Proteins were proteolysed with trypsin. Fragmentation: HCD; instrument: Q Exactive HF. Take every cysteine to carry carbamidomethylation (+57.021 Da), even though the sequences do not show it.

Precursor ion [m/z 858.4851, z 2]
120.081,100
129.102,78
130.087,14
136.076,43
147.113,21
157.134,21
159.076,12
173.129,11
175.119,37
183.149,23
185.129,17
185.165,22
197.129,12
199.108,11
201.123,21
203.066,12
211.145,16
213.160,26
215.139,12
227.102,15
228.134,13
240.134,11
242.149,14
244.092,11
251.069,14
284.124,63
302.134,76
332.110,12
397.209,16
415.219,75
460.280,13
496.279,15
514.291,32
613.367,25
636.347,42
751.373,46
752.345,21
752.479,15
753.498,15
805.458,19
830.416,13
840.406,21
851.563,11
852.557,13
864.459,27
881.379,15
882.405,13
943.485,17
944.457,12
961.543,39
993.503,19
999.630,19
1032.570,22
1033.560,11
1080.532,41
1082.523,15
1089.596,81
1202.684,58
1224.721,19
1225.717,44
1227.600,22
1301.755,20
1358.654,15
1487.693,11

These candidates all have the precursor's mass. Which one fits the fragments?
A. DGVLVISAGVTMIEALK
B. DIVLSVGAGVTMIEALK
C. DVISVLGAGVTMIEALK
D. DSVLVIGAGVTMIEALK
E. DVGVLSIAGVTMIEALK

Best fit: D
b and y ions matched: 5 for A, 6 for B, 10 for C, 12 for D and 5 for E.

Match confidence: 99%
Peak labels: y1 +K (147.11), y4 +EAL (460.28), y7 +TMI (805.46), y9 +GV (961.54), y10 +A (1032.57), y11 +G (1089.60), y12 +I (1202.68), y13 +V (1301.76), b2 +DS (203.07), b3 +V (302.13), b4 +L (415.22), b5 +V (514.29), y1-18 (129.10), y1-17 (130.09), b3-18 (284.12), b4-18 (397.21), b5-18 (496.28), int. AGV (228.13), int. IGA (242.15)